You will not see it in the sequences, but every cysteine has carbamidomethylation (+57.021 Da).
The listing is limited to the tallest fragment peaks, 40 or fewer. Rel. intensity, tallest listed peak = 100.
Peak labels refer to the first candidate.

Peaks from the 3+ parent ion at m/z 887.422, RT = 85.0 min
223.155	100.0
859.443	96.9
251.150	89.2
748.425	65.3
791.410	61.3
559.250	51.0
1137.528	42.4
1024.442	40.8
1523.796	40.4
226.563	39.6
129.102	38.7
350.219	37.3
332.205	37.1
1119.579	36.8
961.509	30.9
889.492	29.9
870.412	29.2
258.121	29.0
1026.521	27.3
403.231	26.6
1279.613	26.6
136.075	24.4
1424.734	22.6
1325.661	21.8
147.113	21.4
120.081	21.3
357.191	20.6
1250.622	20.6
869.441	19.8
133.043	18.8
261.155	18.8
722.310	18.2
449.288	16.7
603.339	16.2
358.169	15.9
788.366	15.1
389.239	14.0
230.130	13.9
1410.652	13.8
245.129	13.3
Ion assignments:
y1 147.113
y2 261.155
y4 403.231
y6 603.339
y8 791.410
y10 961.509
y12 1119.579
y13 1279.613
y14 1410.652
b9 1024.442
b10 1137.528
b11 1250.622
y1-H2O 129.102
F immonium 120.081
C(cam) immonium 133.043
Likeliest peptide: VTSKECDFGILMCGTGIGMSIAANK, probability 90%
Elemental formula: C111H186N30O37S4 | Intensity explained: 33% | Cleavages seen: 11 of 24 | Source protein: Ribose 5-phosphate isomerase B (Ferpe_0994, H9UC60) | Species: Fervidobacterium pennivorans | Residues the ladder does not order: V1-G9, G14-T15, G16-I17, G18-M19, S20-I21

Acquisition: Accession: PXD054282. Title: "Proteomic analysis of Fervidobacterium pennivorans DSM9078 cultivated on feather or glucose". Species sampled: Fervidobacterium pennivorans DSM 9078. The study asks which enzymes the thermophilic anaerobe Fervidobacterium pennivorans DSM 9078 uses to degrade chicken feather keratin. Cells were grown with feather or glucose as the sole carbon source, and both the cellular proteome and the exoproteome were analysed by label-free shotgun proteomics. Sample details: strain: DSM 9078; genome: CP003260. Peptides were produced with trypsin as the protease. Spectra were acquired on Orbitrap Exploris 480.